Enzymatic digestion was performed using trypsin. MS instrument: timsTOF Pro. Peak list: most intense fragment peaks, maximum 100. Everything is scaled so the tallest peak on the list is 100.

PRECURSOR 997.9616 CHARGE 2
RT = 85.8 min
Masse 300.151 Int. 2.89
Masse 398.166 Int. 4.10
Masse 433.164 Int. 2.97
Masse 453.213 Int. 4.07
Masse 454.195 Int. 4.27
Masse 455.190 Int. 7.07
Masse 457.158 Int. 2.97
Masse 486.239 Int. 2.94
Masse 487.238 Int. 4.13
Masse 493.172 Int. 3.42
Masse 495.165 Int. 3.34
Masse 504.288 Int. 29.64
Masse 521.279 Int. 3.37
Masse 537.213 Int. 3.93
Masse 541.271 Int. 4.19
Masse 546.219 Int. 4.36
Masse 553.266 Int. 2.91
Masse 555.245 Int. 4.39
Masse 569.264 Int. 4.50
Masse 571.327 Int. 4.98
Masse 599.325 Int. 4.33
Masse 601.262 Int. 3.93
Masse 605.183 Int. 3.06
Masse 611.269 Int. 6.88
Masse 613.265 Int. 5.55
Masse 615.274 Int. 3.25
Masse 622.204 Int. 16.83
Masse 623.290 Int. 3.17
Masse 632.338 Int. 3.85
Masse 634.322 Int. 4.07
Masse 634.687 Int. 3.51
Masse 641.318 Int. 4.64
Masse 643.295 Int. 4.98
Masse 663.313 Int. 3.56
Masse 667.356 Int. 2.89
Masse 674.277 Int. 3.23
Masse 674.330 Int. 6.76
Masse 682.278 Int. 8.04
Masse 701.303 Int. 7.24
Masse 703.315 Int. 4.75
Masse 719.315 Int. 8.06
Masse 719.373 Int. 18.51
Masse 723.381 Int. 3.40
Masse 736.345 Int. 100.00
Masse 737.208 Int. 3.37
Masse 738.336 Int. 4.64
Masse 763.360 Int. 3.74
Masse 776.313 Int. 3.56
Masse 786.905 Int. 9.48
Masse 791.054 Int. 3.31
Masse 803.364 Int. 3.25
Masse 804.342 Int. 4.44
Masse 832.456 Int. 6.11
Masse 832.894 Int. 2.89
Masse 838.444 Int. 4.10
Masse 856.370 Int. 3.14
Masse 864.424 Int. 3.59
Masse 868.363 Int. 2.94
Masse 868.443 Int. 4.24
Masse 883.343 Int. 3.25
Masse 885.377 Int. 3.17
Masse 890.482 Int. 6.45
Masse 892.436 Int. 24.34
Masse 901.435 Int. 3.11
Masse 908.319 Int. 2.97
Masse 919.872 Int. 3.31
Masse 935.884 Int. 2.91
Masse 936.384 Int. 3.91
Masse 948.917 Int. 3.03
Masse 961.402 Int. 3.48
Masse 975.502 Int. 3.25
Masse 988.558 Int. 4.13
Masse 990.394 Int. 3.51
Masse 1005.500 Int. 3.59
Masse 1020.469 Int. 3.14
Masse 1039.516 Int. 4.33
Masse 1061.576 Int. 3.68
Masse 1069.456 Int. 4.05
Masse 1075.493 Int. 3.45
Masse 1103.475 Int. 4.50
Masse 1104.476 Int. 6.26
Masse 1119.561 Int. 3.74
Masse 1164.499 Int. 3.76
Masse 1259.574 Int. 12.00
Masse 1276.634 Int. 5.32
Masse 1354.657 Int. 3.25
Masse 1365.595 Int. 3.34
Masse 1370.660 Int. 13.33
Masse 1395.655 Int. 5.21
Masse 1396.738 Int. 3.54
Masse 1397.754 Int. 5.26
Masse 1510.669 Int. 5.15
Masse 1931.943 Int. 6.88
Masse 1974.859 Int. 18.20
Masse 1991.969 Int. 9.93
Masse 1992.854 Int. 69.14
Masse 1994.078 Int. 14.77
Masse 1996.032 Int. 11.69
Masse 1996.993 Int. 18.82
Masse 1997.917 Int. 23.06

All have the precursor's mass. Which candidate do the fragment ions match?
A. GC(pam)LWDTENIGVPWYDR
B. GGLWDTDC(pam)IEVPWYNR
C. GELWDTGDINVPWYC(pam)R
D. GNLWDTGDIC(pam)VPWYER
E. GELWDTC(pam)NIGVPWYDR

Candidate E.

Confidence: almost certain, 99%
Peak labels:
300.151,b3
453.213,y3
486.239,b4
601.262,b5
719.315,y5-17
736.345,y5
892.436,y7
990.394,b8
1005.500,y8
1075.493,a9
1103.475,b9
1119.561,y9
1259.574,b11